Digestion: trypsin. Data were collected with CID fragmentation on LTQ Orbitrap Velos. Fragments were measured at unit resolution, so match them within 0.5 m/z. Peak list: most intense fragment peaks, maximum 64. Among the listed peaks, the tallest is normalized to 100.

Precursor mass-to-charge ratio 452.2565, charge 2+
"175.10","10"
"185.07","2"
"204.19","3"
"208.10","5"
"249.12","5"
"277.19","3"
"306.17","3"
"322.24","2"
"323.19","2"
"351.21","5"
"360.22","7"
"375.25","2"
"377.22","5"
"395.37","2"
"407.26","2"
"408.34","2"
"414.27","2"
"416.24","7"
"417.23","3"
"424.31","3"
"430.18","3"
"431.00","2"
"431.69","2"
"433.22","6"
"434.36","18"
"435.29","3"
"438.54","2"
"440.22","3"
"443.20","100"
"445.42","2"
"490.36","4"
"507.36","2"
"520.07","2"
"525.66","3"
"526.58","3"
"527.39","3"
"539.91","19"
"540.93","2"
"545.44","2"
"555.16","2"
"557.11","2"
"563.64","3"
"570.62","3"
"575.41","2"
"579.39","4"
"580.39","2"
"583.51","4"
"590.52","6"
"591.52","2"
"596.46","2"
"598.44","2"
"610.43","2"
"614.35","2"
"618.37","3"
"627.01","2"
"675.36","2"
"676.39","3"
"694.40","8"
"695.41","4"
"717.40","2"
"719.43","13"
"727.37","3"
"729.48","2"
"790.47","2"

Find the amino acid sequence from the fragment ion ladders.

From precursor m/z 452.2565 and charge 2+, the neutral mass comes to 902.498 Da.

From a start of water plus a proton (19.018), the y ions read from the C-terminal end:
y1 175.10: +156.08 = R
y2 306.17: +131.07 = M
y3 377.22: +71.05 = A
y4 490.36: +113.14 = L/I
y5 618.37: +128.01 = K/Q
y6 719.43: +101.06 = T
Subtract the last y ion from the whole peptide (MH+): 184.08 = maybe A + L/I, or P + S; order not shown

b ions: N-terminus first, starting mass one proton (1.007):
b2 185.07: +184.06 = maybe A + L/I, or P + S; order not shown
b4 414.27: +229.20 = maybe D + N, or K/Q + T; order not shown
b5 527.39: +113.12 = L/I
b7 729.48: +202.09 = maybe A + M, or C + V, or D + S, or T + T; order not shown
What is left from the last b ion to MH+ less water: 156.02 = R

Sequence with mass gaps: [184.06]T(K/Q)LAMR. Mass does not tell L from I, so L stands for either.

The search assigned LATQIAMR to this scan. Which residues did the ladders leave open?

184.06 Da is LA, whose residues add up to 184.121.
Whole peptide: calculated 902.501 Da, measured 902.498.

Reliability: very high
Labelled peaks: 175.10 = y1; 185.07 = b2; 306.17 = y2; 377.22 = y3; 414.27 = b4; 443.20 = prec-H2O++; 490.36 = y4; 527.39 = b5; 618.37 = y5; 719.43 = y6; 729.48 = b7